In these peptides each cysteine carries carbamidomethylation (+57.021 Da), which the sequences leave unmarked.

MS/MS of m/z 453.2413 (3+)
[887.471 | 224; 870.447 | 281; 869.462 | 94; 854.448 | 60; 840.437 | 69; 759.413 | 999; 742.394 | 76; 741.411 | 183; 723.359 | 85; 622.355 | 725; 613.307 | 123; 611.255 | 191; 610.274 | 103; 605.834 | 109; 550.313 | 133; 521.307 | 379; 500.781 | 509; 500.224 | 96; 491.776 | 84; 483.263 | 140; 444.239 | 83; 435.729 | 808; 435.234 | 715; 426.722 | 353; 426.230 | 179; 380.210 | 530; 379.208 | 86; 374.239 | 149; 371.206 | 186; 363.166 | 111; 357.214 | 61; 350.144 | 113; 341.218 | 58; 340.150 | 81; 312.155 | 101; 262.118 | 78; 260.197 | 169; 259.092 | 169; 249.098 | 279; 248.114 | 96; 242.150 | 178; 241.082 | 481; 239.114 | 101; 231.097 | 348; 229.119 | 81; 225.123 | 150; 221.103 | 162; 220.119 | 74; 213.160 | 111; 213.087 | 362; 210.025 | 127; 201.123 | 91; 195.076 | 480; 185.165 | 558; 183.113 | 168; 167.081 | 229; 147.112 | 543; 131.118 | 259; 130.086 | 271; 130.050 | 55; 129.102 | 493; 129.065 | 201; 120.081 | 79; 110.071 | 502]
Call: EEVIQHTFNLK (0.99)
Mods: none | Error: -1.2 ppm | Intensity explained: 72% | Precursor neutral mass: 1356.702 Da | Specificity: one end was not made by the enzyme | Residues whose order the peaks leave open: none
Fragment matches: y(1) 147.112, y(2) 260.197, y(3) 374.239, y(4) 521.307, y(5) 622.355, y(6) 759.413, y(6) 2+ 380.210, y(7) 887.471, y(7) 2+ 444.239, y(8) 2+ 500.781, y(9) 2+ 550.313, b(2) 259.092, y(1)-H2O 129.102, y(1)-NH3 130.086, y(3)-NH3 357.214, y(6)-H2O 2+ 371.206, y(7)-H2O 869.462, y(7)-NH3 870.447, y(7)-H2O 2+ 435.234, y(7)-NH3 2+ 435.729, y(8)-H2O 2+ 491.776, y(10)-H2O 2+ 605.834, b(2)-H2O 241.082, b(3)-H2O 340.150, a(2) 231.097, int. VI-CO 185.165, int. EV-CO 201.123, int. VI 213.160, int. HT-H2O 221.103, int. EV 229.119, int. HT 239.114, int. IQ 242.150, int. FN 262.118, int. VIQ 341.218, int. TFN 363.166, int. IQH 379.208, int. HTFN 500.224, immonium H 110.071, immonium F 120.081

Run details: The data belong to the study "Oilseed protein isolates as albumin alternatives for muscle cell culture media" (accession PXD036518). Alkaline extraction (pH 12.5), acid precipitation (pH 4.5), resolubilization at pH 7.2, 3 kDa ultrafiltration; DTT/IAA, S-trap trypsin digestion; nanoLC C18 100-min gradient, Orbitrap Exploris 480 DDA. Conditions of this sample: organism: Glycine max; material: soybean protein isolate; extract: alkaline extraction, acid precipitation, soluble at pH 7.2, ultrafiltration 3 kDa. The peptides result from digestion with trypsin. MS2 spectra: HCD, acquired on Orbitrap Exploris 480.